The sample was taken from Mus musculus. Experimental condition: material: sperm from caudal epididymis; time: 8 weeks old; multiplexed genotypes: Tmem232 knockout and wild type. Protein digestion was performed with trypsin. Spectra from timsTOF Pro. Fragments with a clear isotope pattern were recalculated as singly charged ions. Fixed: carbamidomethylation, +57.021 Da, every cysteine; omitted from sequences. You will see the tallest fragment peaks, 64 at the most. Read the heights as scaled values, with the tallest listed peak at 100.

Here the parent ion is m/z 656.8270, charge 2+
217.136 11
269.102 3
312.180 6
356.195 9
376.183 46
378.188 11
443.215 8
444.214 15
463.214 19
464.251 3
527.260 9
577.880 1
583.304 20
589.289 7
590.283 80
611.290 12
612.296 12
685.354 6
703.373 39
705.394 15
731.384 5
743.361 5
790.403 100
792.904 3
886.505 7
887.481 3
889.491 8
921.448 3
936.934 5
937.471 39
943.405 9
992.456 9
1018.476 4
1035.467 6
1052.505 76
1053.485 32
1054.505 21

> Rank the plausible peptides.
FLDFSLFMHR
Assignment confidence: very strong, 99%

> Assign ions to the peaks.
y6 790.40, y4 590.28, y8 1052.51, b3 376.18, y5 703.37, y7 937.47, y9 2+ 583.30, y3 443.22, y8-NH3 1035.47, y2 312.18

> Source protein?
Monocarboxylate transporter 2 (Slc16a7, O70451), residues 235 to 244.

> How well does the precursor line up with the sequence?
The deviation from the calculated m/z of 656.8290 is -3.0 ppm.

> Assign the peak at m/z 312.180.
Identity of m/z 312.180: y2 - the last 2 residues (HR), charge 1+.